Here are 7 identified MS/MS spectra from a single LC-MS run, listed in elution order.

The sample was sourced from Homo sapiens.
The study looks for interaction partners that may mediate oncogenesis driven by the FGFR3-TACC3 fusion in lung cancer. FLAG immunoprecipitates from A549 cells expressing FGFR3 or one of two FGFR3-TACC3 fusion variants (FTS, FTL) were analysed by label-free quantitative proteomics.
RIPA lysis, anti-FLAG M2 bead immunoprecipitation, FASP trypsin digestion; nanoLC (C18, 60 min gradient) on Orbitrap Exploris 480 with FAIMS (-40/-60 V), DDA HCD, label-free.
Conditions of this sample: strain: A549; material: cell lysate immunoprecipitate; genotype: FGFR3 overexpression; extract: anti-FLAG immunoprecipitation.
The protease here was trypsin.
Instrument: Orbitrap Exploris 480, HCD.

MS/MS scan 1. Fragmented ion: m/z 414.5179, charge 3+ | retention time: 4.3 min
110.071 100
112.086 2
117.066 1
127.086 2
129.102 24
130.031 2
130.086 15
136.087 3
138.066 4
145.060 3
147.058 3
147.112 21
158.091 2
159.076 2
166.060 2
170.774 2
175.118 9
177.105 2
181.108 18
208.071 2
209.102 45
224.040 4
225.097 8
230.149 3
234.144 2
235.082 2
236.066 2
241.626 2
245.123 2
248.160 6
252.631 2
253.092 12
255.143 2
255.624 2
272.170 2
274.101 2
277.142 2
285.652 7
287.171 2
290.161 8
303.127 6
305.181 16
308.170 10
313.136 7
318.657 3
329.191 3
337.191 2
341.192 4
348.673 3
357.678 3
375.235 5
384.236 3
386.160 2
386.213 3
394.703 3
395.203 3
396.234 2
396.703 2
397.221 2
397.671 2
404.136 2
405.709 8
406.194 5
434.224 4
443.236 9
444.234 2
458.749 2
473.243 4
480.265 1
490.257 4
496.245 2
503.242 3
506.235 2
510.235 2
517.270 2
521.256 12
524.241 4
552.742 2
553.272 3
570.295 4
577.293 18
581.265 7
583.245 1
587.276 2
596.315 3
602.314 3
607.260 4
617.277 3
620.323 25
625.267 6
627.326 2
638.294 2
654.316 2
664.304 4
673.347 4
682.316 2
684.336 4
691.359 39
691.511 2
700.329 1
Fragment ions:
110.071	imm H
175.118	y1
443.236	y5
313.136	b5++
625.267	b5
607.260	b5-H2O
386.213	y4
617.277	y6
329.191	y3
255.624	b4++
112.086	imm R-NH3
510.235	b4
255.143	y2-NH3
158.091	y1-NH3
277.142	b2-NH3
272.170	y2
552.742	y10++
Top candidate: HRSEDC[+71.0371]GGGPR
Match probability: 0.90
Could also be: none
Likely co-fragmented peptide: HAVSEGTK (2+, m/z 414.71): y1 147.112, b2 209.102, y2 248.160, y3 305.181, b3 308.170, b4 395.203, y4 434.224, y5 521.256, b5 524.241, b6 581.265, y6 620.323, b7 682.316, y7 691.359

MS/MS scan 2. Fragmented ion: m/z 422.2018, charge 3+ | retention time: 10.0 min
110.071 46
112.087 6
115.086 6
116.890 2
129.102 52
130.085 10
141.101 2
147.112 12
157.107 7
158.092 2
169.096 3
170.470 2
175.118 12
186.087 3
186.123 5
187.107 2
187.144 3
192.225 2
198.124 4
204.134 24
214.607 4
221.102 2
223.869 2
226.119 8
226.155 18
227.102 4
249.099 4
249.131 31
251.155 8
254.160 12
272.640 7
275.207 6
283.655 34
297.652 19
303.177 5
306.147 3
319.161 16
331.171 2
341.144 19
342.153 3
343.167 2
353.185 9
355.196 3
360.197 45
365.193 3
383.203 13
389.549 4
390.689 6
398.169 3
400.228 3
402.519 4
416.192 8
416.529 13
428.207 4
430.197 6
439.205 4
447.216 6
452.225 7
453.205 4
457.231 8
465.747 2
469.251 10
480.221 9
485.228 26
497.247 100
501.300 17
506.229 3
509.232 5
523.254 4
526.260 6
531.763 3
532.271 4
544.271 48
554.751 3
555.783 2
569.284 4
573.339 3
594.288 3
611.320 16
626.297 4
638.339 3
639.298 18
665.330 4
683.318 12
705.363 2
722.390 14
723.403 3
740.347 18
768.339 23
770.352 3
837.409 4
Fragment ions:
110.071	imm H
360.197	y3
249.131	y4++
485.228	b4
768.339	b7
341.144	int. GPGE
639.298	b6
740.347	a7
416.529	precursor-NH3+++
254.160	b2
175.118	y1
683.318	y6
457.231	a4
157.107	y1-H2O
390.689	y7++
112.087	imm R-NH3
303.177	y2
453.205	b8++
626.297	y5
214.607	b3++
428.207	b3
554.751	y10++
506.229	y9++
158.092	y1-NH3
343.167	y3-NH3
Top candidate: RPC[+71.0371]GPGEHGQR
Match probability: 0.90
Could also be: none
Likely co-fragmented peptide: RPENPKPQDGK (3+, m/z 422.56): y1 147.112, y2 204.134, y3 319.161, b3 383.203, y4 447.216, b4 497.247, y5 544.271, b6 722.390

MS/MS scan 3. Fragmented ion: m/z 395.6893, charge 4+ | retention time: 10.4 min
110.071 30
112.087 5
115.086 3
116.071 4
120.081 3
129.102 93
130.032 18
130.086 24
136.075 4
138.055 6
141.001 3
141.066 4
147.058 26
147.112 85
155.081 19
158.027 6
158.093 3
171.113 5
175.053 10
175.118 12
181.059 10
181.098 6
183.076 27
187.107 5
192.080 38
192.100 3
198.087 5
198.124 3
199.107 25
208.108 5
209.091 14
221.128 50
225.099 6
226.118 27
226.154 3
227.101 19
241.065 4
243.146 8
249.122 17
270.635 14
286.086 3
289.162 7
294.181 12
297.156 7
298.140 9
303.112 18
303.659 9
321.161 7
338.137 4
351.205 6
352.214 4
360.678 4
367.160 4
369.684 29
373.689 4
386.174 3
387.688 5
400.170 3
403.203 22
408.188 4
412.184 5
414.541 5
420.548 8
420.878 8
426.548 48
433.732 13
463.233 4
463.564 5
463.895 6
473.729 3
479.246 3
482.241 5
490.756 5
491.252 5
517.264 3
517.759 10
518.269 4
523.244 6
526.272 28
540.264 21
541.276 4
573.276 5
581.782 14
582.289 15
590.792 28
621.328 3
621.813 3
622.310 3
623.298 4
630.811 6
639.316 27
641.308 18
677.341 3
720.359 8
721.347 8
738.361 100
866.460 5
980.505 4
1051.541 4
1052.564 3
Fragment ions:
738.361	y6
426.548	y11+++
110.071	imm H
369.684	y6++
526.272	y9++
590.792	y10++
226.118	int. QP
639.316	y11++
147.058	a1
199.107	int. PT
403.203	y3
540.264	y4
227.101	int. PE
303.112	b2
641.308	y5
582.289	y10-NH3++
209.091	int. PE-H2O
270.635	y4++
581.782	y10-H2O++
433.732	y7++
175.118	y1
517.759	y9-NH3++
298.140	int. PEA
243.146	int. NK
720.359	y6-H2O
321.161	y5++
289.162	y2
523.244	y4-NH3
181.098	int. PT-H2O
630.811	y11-NH3++
112.087	imm R-NH3
412.184	int. PEAN
490.756	y8++
866.460	y7
482.241	y8-NH3++
171.113	int. PT-CO
1051.541	y9
980.505	y8
360.678	y6-H2O++
623.298	y5-H2O
286.086	b2-NH3
517.264	y9-H2O++
198.124	int. QP-CO
158.093	y1-NH3
400.170	b3
386.174	y3-NH3
226.154	int. KP
Top candidate: C[+71.0371]QPEANKPTHNNR
Match probability: 0.90
Could also be: none

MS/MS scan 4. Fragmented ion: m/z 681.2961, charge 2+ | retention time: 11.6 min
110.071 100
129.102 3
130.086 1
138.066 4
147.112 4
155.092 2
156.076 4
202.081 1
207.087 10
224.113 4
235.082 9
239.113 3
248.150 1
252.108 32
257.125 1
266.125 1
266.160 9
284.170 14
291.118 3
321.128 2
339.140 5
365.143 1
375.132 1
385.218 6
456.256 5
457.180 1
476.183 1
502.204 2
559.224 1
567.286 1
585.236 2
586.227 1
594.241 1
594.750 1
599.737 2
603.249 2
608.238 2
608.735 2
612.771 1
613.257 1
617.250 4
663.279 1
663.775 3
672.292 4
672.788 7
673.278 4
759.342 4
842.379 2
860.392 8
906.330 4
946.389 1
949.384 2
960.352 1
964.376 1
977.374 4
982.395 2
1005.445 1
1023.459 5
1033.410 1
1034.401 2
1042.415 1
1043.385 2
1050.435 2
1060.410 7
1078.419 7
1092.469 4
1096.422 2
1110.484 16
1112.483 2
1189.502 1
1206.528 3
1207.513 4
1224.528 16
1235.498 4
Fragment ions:
110.071	imm H
252.108	b2
1224.528	y10
1110.484	y9
284.170	y2
235.082	b2-NH3
266.160	y2-H2O
860.392	y7
1060.410	b9-H2O
672.788	precursor-NH3++
1078.419	b9
385.218	y3
1023.459	y8
456.256	y4
339.140	b3
147.112	y1
672.292	precursor-H2O++
1092.469	y9-H2O
224.113	a2
977.374	b8
906.330	b7
759.342	y6
1207.513	y10-NH3
239.113	int. TH
129.102	y1-H2O
1206.528	y10-H2O
502.204	b4
585.236	b5-H2O
603.249	b5
599.737	b10-NH3++
321.128	b3-H2O
842.379	y7-H2O
608.735	b10++ M+1
949.384	a8
608.238	b10++
130.086	y1-NH3
960.352	b8-NH3
586.227	b5-NH3
202.081	int. NS
476.183	int. TC[+71.0371]EA
365.143	int. NSY
612.771	y10++
567.286	y5-H2O
1005.445	y8-H2O
375.132	int. C[+71.0371]EA
Top candidate: HNSYTC[+71.0371]EATHK
Match probability: 0.90
Could also be: none

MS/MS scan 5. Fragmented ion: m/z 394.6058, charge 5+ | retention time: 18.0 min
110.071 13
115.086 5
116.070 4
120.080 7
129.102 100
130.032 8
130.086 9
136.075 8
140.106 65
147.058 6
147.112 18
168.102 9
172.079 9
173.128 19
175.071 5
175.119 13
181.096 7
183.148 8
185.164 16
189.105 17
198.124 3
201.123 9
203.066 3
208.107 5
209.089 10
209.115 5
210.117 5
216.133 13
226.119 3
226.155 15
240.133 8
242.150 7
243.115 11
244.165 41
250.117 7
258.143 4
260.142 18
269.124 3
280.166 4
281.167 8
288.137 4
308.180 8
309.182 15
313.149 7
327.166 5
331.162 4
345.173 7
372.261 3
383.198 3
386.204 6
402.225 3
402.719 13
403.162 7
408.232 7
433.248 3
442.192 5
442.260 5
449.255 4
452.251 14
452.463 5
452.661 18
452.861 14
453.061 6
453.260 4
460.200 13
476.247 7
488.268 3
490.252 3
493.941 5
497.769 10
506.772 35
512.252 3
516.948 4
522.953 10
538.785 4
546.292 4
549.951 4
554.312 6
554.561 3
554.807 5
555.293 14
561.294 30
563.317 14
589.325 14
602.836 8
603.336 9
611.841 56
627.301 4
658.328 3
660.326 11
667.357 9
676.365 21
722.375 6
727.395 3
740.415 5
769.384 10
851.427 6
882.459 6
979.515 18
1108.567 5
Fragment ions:
129.102	y1-H2O
611.841	y10++
244.165	y2
506.772	y8++
561.294	y14+++
676.365	y11++
147.112	y1
260.142	a2
226.155	y2-H2O
563.317	y9++
460.200	int. DSKE
522.953	y13+++
497.769	y8-H2O++
667.357	y11-H2O++
603.336	y10-H2O++ M+1
130.086	y1-NH3
602.836	y10-H2O++
408.232	y10+++
403.162	b3
345.173	int. SKE
242.150	y4-H2O++
313.149	int. DSK-H2O
147.058	a1
554.312	y9-H2O++
740.415	y12++
554.807	y9-NH3++
493.941	y12+++
327.166	int. SKE-H2O
331.162	int. DSK
288.137	b2
727.395	y6
372.261	y3
433.248	y7-H2O++
Top candidate: C[+71.0371]IDSKEPIERPEEKPK
Match probability: 0.90
Could also be: none

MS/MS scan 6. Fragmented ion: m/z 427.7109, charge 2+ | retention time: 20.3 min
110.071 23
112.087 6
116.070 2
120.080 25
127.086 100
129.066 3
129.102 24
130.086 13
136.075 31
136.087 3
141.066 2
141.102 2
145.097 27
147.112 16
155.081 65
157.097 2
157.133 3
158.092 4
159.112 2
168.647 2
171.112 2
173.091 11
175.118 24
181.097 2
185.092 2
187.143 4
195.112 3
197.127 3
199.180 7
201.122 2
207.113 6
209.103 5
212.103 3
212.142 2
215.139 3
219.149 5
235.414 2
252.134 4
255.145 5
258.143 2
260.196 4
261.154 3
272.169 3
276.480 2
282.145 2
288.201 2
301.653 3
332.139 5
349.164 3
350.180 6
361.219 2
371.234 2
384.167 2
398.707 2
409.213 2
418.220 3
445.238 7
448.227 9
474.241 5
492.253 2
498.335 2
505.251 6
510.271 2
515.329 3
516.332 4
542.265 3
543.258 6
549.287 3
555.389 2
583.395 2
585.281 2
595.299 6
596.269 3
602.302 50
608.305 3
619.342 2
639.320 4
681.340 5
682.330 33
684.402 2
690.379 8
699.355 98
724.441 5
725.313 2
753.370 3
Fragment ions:
155.081	b2-H2O
682.330	y5
145.097	a2
120.080	imm F
175.118	y1
173.091	b2
448.227	y3
595.299	y4
112.087	imm R-NH3
332.139	y2-NH3
158.092	y1-NH3
753.370	y6
349.164	y2
Top candidate: TASFVC[+71.0371]R
Match probability: 0.90
Could also be: none
Likely co-fragmented peptide: GPPPSWGR (2+, m/z 427.22): b3 252.134, y3 418.220, y4 505.251, y5 602.302, y6 699.355

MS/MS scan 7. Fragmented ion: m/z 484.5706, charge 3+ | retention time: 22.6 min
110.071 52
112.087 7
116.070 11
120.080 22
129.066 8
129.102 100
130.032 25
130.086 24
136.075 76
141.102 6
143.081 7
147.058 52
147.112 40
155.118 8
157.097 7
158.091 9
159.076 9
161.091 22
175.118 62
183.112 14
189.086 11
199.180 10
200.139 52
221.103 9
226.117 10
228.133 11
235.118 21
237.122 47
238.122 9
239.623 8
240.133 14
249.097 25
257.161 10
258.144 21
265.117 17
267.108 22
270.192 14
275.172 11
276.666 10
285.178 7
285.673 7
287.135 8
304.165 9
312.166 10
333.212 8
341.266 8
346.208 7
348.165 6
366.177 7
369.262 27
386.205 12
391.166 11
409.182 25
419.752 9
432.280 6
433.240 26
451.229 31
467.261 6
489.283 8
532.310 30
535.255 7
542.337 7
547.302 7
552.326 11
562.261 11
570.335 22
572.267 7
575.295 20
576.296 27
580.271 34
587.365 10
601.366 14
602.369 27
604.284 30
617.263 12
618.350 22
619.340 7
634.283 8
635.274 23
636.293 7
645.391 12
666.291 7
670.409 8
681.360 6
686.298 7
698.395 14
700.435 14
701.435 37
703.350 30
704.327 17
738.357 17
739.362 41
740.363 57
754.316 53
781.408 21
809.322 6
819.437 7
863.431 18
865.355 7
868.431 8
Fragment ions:
175.118	y1
754.316	y5
580.271	y4
451.229	y3
369.262	b3
570.335	b5
120.080	imm F
270.192	b2
698.395	b6
562.261	y4-H2O
552.326	b5-H2O
226.117	y3++
276.666	b5-H2O++
158.091	y1-NH3
304.165	y2
341.266	a3
287.135	y2-NH3
112.087	imm R-NH3
285.673	b5++
865.355	y6-NH3
542.337	a5
681.360	b6-NH3
Top candidate: RLVNSQC[+71.0371]EFER
Match probability: 0.90
Could also be: none